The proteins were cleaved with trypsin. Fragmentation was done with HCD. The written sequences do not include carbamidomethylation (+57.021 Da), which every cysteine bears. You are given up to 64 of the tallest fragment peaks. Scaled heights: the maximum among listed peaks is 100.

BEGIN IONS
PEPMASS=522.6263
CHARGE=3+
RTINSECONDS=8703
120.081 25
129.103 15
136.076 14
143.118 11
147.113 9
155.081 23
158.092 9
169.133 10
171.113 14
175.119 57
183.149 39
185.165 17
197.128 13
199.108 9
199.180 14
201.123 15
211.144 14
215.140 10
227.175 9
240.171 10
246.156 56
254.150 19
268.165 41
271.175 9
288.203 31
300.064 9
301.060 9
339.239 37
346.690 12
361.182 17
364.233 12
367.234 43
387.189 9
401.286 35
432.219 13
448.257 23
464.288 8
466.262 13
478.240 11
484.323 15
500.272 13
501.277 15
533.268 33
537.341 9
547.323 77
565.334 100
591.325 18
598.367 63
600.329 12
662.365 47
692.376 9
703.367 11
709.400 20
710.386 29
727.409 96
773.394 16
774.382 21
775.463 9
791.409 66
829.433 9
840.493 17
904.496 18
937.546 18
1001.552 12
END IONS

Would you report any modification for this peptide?
Yes, this peptide carries oxidation on M11.

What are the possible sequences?
VPGLPTPIENM(+15.99)ILR, probability 98%

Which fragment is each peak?
  565.334 b6
  727.409 y6-64
  547.323 b6-18
  791.409 y6
  598.367 y5-64
  175.119 y1
  662.365 y5
  367.234 b4
  268.165 internal-PGL
  183.149 internal-LP-28
  339.239 a4
  401.286 y3
  288.203 y2
  155.081 internal-PG
  774.382 y6-17
  254.150 b3
  591.325 y10-18(2+)
  937.546 y8-64
  840.493 y7-64
  773.394 y6-18
  484.323 y4-64
  501.277 y8(2+)
  199.180 internal-IL-28
  171.113 internal-GL
  211.144 internal-LP
  197.128 b2
  466.262 internal-PGLPT
  600.329 y10(2+)
  1001.552 y8
  143.118 internal-GL-28
  169.133 a2
  199.108 internal-PT
  271.175 y2-17
  227.175 internal-IL
  537.341 a6
  158.092 y1-17
  464.288 b5

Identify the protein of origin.
Pre-mRNA-processing-splicing factor 8 (PRPF8, Q6P2Q9), residues 728 to 741.

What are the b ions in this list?
b2, b3, b4, b5 and b6.

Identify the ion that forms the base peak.
m/z 565.334, ion b6, the first 6 residues (VPGLPT), charge 1+.

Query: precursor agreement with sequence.
From the calculated m/z, 522.6288, an error of -4.9 ppm follows.